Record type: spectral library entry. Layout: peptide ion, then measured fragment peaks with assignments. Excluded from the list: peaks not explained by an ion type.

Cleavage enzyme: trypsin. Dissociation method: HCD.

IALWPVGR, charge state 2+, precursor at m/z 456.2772
- 112.087 (1) <imm(R-NH3)>
- 157.134 (26) <a_2>
- 158.093 (2) <y_1-NH3>
- 159.092 (27) <imm(W)>
- 169.134 (5) <int PV-CO>
- 175.119 (10) <y_1>
- 185.129 (41) <b_2>
- 197.129 (4) <int PV>
- 214.634 (8) <y_4^2>
- 215.113 (3) <y_2-NH3>
- 232.140 (4) <y_2>
- 254.151 (2) <int PVG>
- 272.176 (11) <int LW-CO>
- 298.213 (8) <b_3>
- 299.160 (4) <y_5-NH3^2>
- 300.171 (8) <int LW>
- 307.674 (3) <y_5^2>
- 314.182 (2) <y_3-NH3>
- 331.209 (4) <y_3>
- 371.208 (2) <int ALW>
- 383.208 (1) <int WPV>
- 410.251 (5) <y_4-H2O>
- 411.235 (10) <y_4-NH3>
- 428.262 (100) <y_4>
- 484.291 (3) <b_4>
- 597.316 (3) <y_5-NH3>
- 614.341 (42) <y_5>
- 727.425 (34) <y_6>
- 798.462 (30) <y_7>
Chance of being right: 99%

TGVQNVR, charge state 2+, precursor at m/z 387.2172
- 101.071 (7) <imm(Q)>
- 112.087 (1) <imm(R-NH3)>
- 129.102 (22) <int GV-CO>
- 131.082 (19) <a_2>
- 141.066 (1) <b_2-H2O>
- 157.097 (4) <int GV>
- 158.093 (3) <y_1-NH3>
- 159.076 (34) <b_2>
- 175.119 (21) <y_1>
- 186.124 (2) <int NV-CO>
- 214.119 (1) <int NV>
- 228.134 (4) <int VQ>
- 240.134 (3) <b_3-H2O>
- 243.109 (3) <int QN>
- 250.135 (1) <y_4-NH3^2>
- 257.161 (4) <y_2-NH3>
- 258.145 (4) <b_3>
- 274.187 (6) <y_2>
- 285.156 (1) <int GVQ>
- 299.669 (1) <y_5-NH3^2>
- 308.182 (3) <y_5^2>
- 342.177 (3) <int VQN>
- 371.204 (6) <y_3-NH3>
- 378.212 (1) <precursor-H2O^2>
- 399.198 (1) <int GVQN>
- 482.236 (2) <b_5-H2O>
- 498.278 (8) <y_4-H2O>
- 499.262 (19) <y_4-NH3>
- 516.289 (100) <y_4>
- 598.332 (2) <y_5-NH3>
- 615.357 (33) <y_5>
- 655.353 (5) <y_6-NH3>
- 672.379 (50) <y_6>
Chance of being right: 99%

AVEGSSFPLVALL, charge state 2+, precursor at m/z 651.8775
- 102.055 (19) <imm(E)>
- 120.081 (52) <imm(F)>
- 132.102 (51) <y_1>
- 143.118 (100) <a_2>
- 171.113 (63) <b_2>
- 227.175 (10) <y_2-H2O>
- 245.186 (63) <y_2>
- 300.156 (12) <b_3>
- 310.213 (30) <int PLV>
- 381.250 (33) <int PLVA>
- 494.333 (7) <int PLVAL>
- 660.298 (23) <b_7-H2O>
- 678.310 (30) <b_7>
- 775.363 (7) <b_8>
- 860.452 (7) <a_9>
- 870.434 (18) <b_9-H2O>
- 888.447 (51) <b_9>
- 987.514 (8) <b_10>
Chance of being right: 90%

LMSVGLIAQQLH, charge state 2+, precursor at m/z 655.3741
- 110.071 (22) <imm(H)>
- 156.077 (55) <y_1>
- 159.113 (22) <int SV-CO>
- 187.108 (12) <int SV>
- 217.137 (100) <a_2>
- 244.129 (13) <int SVG>
- 245.132 (54) <b_2>
- 269.161 (22) <y_2>
- 314.153 (46) <b_3-H2O>
- 328.162 (27) <int AQQ>
- 332.164 (36) <b_3>
- 357.215 (23) <int SVGL>
- 397.219 (14) <y_3>
- 441.246 (17) <int IAQQ>
- 525.276 (15) <y_4>
- 596.316 (39) <y_5>
- 709.402 (34) <y_6>
- 879.504 (68) <y_8>
- 1065.602 (17) <y_10>
- 1196.635 (15) <y_11>
Chance of being right: 90%

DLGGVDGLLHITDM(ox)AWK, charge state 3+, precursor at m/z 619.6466
- 104.053 (7) <imm(M)>
- 110.071 (9) <imm(H)>
- 129.102 (9) <y_1-H2O>
- 130.086 (6) <y_1-NH3>
- 143.118 (4) <int LG-CO>
- 147.113 (9) <y_1>
- 159.092 (15) <imm(W)>
- 171.113 (2) <int LG>
- 187.144 (25) <int IT-CO>
- 199.181 (2) <int LL-CO>
- 201.123 (100) <a_2>
- 214.118 (2) <int GGV>
- 215.139 (8) <int IT>
- 223.155 (2) <int LH-CO>
- 227.176 (1) <int LL>
- 228.133 (2) <int LGG>
- 229.118 (14) <b_2>
- 251.150 (4) <int LH>
- 258.145 (2) <a_3>
- 272.124 (2) <int GVD>
- 286.139 (6) <b_3>
- 329.146 (3) <int GGVD>
- 330.166 (2) <int ITD>
- 333.192 (7) <y_2>
- 343.162 (5) <b_4>
- 477.246 (3) <y_8-CH4SO^2>
- 487.267 (3) <y_4-CH4SO>
- 509.245 (4) <y_8^2>
- 551.265 (2) <y_4>
- 565.787 (2) <y_9^2>
- 602.296 (2) <y_5-CH4SO>
- 650.838 (4) <y_11^2>
- 676.355 (2) <y_12-CH4SO^2>
- 703.344 (4) <y_6-CH4SO>
- 708.358 (4) <y_12^2>
- 757.888 (1) <y_13^2>
- 767.339 (6) <y_6>
- 782.912 (7) <y_15-CH4SO^2>
- 814.909 (8) <y_15^2>
- 816.426 (5) <y_7-CH4SO>
- 880.426 (7) <y_7>
- 953.484 (8) <y_8-CH4SO>
- 999.470 (2) <y_8-H2O>
- 1017.483 (10) <y_8>
- 1066.569 (4) <y_9-CH4SO>
- 1130.565 (3) <y_9>
Chance of being right: 99%